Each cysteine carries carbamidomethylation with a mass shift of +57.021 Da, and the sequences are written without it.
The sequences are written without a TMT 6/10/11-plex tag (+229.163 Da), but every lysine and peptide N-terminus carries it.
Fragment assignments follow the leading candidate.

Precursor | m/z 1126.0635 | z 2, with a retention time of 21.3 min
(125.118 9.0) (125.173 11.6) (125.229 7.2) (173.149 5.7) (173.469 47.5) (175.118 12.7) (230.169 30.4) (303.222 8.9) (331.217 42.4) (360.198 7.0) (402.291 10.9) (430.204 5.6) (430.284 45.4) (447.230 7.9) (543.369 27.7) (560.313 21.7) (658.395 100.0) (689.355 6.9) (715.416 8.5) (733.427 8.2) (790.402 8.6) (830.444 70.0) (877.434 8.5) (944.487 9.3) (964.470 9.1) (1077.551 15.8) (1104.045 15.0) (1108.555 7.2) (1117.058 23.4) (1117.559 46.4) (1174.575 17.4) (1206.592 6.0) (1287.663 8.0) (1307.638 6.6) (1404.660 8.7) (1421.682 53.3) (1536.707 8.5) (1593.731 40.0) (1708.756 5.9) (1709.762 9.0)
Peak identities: y1 175.118; y4 360.198; y5 447.230; y6 560.313; y7 689.355; y8 790.402; y9 877.434; y10 964.470; y11 1077.551; y12 1206.592; y13 1307.638; y14 1421.682; y15 1536.707; y16 1593.731; y17 1708.756; b1 331.217; b2 430.284; b3 543.369; b4 658.395; b5 715.416; b6 830.444; b7 944.487; b9 1174.575; b10 1287.663; y5-NH3 430.204; y14-NH3 1404.660; a1 303.222; a2 402.291; parent-H2O²⁺ 1117.058; parent-NH3²⁺ 1117.559; intact tag 230.169; y17 iso1 1709.762
Suggested sequence: TVLDGN(deam)NTELSSTELSGGAR [99%]
Molecular formula: C89[13C]4H156N25[15N]O38
Theoretical neutral mass: 2250.1178 Da
Bond coverage: 17 of 19
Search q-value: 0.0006
Observed mass: 2250.112 Da

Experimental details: The analysed material came from Thermochaetoides thermophila. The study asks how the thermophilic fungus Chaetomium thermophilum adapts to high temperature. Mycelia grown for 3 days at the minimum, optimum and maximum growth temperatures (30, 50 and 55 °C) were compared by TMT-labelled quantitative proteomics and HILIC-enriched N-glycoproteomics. Experimental condition: strain: CGMCC 3.17990; material: mycelium; medium: CCM medium; time: 3 days growth; temperature: 30, 50 and 55 °C mixed in one TMT set; fraction: 3. Proteolysis was carried out with trypsin. Setup: Q Exactive Plus, HCD.